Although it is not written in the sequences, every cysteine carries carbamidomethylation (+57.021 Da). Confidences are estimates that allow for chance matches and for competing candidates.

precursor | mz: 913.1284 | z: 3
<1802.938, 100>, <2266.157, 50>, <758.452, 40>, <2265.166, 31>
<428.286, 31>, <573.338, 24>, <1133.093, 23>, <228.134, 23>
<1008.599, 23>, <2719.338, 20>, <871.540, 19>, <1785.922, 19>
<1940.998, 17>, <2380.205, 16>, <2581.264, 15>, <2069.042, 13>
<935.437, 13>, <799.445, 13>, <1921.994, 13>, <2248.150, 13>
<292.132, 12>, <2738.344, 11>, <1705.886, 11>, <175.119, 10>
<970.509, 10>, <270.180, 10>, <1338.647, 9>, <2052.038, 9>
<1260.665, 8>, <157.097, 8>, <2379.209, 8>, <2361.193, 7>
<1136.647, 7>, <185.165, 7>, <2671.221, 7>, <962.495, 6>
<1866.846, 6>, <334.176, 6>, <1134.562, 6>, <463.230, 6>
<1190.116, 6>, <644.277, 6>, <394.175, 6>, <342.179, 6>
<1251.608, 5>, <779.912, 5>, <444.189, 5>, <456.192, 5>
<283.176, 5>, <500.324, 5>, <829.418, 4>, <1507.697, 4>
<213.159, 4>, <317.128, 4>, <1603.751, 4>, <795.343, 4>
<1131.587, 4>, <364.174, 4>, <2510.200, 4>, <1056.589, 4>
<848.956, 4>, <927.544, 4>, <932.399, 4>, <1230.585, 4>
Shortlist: {"GVAMNPVEHPFGGGNHQHIGKPSTIR": 0.99}
Modifications: none
Calculated monoisotopic mass: 2736.3667 Da
Mass error: -1.2 ppm
Share of listed intensity explained: 68%
Bonds covered: 15 of 25
Neutral mass: 2736.363 Da
Fragment matches: [(157.097, "b(2)"), (175.119, "y(1)"), (228.134, "b(3)"), (283.176, "int. GKP"), (317.128, "int. AMN"), (456.192, "b(5)-NH3"), (463.230, "int. PVEH"), (573.338, "y(5)"), (758.452, "y(7)"), (779.912, "y(15)²⁺"), (871.540, "y(8)"), (935.437, "b(9)"), (970.509, "y(18)²⁺"), (1008.599, "y(9)"), (1133.093, "y(21)²⁺"), (1136.647, "y(10)"), (1190.116, "y(22)²⁺"), (1705.886, "y(16)"), (1785.922, "y(17)-NH3"), (1802.938, "y(17)"), (1866.846, "b(18)"), (1921.994, "y(18)-H2O"), (2052.038, "y(19)-NH3"), (2069.042, "y(19)"), (2248.150, "y(21)-NH3"), (2265.166, "y(21)"), (2266.157, "y(21) iso1"), (2361.193, "y(22)-H2O"), (2379.209, "y(22)"), (2380.205, "y(22) iso1"), (2581.264, "y(24)")]

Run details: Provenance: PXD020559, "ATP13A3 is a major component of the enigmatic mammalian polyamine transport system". The specimen is from Cricetulus griseus. Recorded for this sample: strain: CHO cells; material: cells; extract: membrane fraction. Digestion: trypsin. MS used: Q Exactive HF. Where isotope peaks gave a fragment's charge, it was converted to its singly charged m/z.